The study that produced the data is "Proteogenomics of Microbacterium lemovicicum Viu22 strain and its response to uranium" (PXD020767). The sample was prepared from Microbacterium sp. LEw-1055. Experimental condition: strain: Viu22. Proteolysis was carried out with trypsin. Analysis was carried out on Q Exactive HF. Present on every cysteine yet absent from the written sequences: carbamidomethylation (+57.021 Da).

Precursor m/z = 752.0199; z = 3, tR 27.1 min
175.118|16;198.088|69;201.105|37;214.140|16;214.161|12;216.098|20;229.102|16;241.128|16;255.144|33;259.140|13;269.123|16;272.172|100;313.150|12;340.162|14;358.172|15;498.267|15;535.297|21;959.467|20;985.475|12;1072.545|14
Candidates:
1. AGSAAAGAADRPSADASSNGAPEPR	90%
Mods: none
Formula: C89H144N32O37
Precursor error: +0.4 ppm
Matched intensity: 64%
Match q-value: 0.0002
Measured neutral mass: 2253.038 Da
Marked peaks:
| m/z | ion |
|---|---|
| 175.118 | y_1 |
| 198.088 | b_3-H2O |
| 216.098 | b_3 |
| 255.144 | y_2-NH3 |
| 269.123 | b_4-H2O |
| 272.172 | y_2 |
| 340.162 | b_5-H2O |
| 358.172 | b_5 |
| 498.267 | y_4 |
| 985.475 | y_10 |